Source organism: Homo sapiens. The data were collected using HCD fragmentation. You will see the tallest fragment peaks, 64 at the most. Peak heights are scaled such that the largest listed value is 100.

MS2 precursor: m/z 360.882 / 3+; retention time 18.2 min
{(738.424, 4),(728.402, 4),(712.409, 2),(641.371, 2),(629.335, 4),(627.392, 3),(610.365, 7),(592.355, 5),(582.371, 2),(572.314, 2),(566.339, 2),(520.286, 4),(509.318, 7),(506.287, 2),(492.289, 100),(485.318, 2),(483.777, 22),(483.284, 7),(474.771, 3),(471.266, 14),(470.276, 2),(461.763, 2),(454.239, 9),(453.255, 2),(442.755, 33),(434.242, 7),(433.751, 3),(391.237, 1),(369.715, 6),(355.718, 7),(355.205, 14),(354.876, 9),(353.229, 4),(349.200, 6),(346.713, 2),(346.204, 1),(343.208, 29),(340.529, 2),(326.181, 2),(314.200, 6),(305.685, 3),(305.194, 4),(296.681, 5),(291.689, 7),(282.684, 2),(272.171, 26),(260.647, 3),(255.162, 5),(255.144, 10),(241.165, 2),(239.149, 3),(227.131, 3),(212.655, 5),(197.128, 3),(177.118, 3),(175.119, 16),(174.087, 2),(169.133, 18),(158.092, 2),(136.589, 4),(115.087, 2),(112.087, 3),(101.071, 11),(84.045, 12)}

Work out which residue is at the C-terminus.
Residue: arginine (R).

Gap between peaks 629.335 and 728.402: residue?
The two peaks differ by 99.067; this matches valine (V), residue mass 99.068.

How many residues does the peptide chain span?
Residue count: 10.

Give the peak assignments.
| m/z | ion |
|---|---|
| 84.05 | imm. Q-17 |
| 101.07 | imm. Q |
| 112.09 | imm. R-17 |
| 136.59 | y2^2 |
| 158.09 | y1-17 |
| 169.13 | a2 |
| 175.12 | y1 |
| 177.12 | b3^2 |
| 197.13 | b2 |
| 255.14 | y2-17 |
| 255.16 | b5^2 |
| 272.17 | y2 |
| 296.68 | b6-18^2 |
| 305.69 | b6^2 |
| 326.18 | y3-17 |
| 343.21 | y3 |
| 353.23 | b3 |
| 354.88 | p-18^3 |
| 355.21 | p-17^3 |
| 369.72 | b7^2 |
| 433.75 | y8-18^2 |
| 434.24 | y8-17^2 |
| 442.76 | y8^2 |
| 453.26 | y4-18 |
| 454.24 | y4-17 |
| 471.27 | y4 |
| 483.28 | y9-18^2 |
| 483.78 | y9-17^2 |
| 492.29 | y9^2 |
| 509.32 | b5 |
| 572.31 | y5 |
| 582.37 | a6 |
| 592.36 | b6-18 |
| 610.37 | b6 |
| 629.34 | y6 |
| 728.40 | y7 |
| 738.42 | b7 |

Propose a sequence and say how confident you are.
PVRVGTQAPR
Confidence: 99%
Lower-ranked matches: none found

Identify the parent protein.
Treacle protein (TCOF1, Q13428), residues 658 to 667.

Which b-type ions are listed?
b2, b3, b5, b6 and b7.